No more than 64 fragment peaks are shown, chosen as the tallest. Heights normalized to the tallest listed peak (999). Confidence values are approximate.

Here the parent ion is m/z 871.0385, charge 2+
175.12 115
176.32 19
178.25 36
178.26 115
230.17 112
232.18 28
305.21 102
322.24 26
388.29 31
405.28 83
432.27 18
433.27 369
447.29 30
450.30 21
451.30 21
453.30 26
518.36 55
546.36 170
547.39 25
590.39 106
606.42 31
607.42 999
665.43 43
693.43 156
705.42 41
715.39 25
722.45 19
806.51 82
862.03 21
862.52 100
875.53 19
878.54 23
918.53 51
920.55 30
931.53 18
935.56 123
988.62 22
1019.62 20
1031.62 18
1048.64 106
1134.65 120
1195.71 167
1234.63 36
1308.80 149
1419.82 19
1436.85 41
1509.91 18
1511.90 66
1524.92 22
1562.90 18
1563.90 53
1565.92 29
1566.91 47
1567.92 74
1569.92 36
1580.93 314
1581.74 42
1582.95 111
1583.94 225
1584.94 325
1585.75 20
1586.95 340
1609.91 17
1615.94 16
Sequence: [+304.2071]-QIFLGGVDK[+304.2071]R (prob. 0.99)
Modified residues: a TMTpro tag on the N-terminus and a TMTpro tag on K9
Precursor mass error: +4.7 ppm
Matched intensity: 57%
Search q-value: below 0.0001
Taxon: Mus musculus
Fragment ions: y_1 = 175.12; y_2 = 607.42; y_3 = 722.45; y_5 = 878.54; y_6 = 935.56; y_7 = 1048.64; y_8 = 1195.71; y_9 = 1308.80; b_1 = 433.27; b_2 = 546.36; b_3 = 693.43; b_4 = 806.51; b_6 = 920.55; b_7 = 1019.62; b_8 = 1134.65; y_2-NH3 = 590.39; y_3-NH3 = 705.42; y_6-NH3 = 918.53; y_7-NH3 = 1031.62; a_1 = 405.28; a_2 = 518.36; a_3 = 665.43; precursor-H2O^2 = 862.03; precursor-NH3^2 = 862.52; whole tag = 305.21

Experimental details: The sample originates from Mus musculus. Conditions of this sample: material: heart. Digestion protease: trypsin. Spectra were recorded on Orbitrap Fusion Lumos using HCD fragmentation.